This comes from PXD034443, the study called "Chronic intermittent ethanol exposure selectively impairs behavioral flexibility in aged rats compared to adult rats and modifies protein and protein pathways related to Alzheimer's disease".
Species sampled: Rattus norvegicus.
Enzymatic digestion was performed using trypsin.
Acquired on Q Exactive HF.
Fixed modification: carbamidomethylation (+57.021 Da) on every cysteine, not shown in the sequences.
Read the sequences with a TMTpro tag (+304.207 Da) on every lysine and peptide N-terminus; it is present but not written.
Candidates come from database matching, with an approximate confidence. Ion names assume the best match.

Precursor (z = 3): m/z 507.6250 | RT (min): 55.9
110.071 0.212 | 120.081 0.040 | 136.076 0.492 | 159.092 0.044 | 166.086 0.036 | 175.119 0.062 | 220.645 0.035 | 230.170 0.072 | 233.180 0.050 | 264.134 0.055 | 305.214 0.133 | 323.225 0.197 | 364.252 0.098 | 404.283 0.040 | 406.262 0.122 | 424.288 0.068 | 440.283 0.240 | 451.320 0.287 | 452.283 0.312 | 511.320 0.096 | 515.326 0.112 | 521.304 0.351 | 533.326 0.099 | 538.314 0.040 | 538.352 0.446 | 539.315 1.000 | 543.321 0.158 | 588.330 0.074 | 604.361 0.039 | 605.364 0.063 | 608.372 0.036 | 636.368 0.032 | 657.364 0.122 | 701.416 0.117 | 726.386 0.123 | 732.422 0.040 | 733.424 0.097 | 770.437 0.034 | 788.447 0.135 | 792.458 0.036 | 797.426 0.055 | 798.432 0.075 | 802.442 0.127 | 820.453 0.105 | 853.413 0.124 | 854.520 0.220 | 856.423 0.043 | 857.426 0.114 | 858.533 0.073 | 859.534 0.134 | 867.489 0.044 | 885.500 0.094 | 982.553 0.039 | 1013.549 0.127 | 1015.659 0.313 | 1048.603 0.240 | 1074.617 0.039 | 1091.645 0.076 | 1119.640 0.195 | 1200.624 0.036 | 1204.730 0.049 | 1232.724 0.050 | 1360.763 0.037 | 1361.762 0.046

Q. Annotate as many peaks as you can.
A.
  451.320 y1 +K
  538.352 y2 +S
  701.416 y3 +Y
  788.447 y4 +S
  885.500 y5 +P
  982.553 y6 +P
  452.283 b1 +F
  539.315 b2 +S
  636.368 b3 +P
  733.424 b4 +P
  820.453 b5 +S
  770.437 y4-H2O
  867.489 y5-H2O
  521.304 b2-H2O
  802.442 b5-H2O
  424.288 a1
  511.320 a2
  608.372 a3
  792.458 a5
  120.081 F immonium
  136.076 Y immonium
  305.214 intact tag

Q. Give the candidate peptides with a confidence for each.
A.
1) FSPPSYSK	confident, 99%

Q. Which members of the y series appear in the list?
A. y1, y2, y3, y4, y5 and y6.